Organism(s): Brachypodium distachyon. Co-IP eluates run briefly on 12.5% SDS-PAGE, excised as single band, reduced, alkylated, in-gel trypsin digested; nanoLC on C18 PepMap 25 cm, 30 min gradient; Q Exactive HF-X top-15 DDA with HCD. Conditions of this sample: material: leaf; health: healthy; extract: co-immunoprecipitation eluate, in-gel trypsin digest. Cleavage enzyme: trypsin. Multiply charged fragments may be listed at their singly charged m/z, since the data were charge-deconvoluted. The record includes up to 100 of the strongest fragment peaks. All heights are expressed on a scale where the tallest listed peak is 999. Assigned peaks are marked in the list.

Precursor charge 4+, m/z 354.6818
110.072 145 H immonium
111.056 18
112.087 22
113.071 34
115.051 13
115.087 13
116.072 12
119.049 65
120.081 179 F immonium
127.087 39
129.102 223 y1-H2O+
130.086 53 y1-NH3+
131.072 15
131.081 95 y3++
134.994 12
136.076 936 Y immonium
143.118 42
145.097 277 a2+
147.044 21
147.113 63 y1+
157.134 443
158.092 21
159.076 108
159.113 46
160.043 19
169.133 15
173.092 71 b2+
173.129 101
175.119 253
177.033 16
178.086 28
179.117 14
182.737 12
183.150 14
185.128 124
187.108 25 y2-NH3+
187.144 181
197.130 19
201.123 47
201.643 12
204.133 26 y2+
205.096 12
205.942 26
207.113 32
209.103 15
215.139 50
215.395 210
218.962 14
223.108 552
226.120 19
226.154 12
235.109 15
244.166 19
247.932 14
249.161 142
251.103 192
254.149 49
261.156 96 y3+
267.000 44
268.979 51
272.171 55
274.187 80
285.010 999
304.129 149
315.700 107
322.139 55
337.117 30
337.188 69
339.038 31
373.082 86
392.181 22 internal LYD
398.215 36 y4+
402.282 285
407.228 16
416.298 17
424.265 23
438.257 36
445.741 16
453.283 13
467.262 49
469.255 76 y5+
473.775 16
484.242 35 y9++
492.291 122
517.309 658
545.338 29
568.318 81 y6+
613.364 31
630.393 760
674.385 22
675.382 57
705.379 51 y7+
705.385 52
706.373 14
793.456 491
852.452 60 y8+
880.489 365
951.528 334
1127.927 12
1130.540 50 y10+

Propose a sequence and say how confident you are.
1. TALYDFHVAHGGK | 0.99

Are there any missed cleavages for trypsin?
Zero missed sites.

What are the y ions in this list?
y1, y2, y3, y4, y5, y6, y7, y8, y9 and y10.

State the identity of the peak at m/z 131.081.
The signal at m/z 131.081 is annotated y3++: the last 3 residues (GGK), charge 2+.

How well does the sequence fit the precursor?
m/z (calc) = 354.6821; error = -0.9 ppm.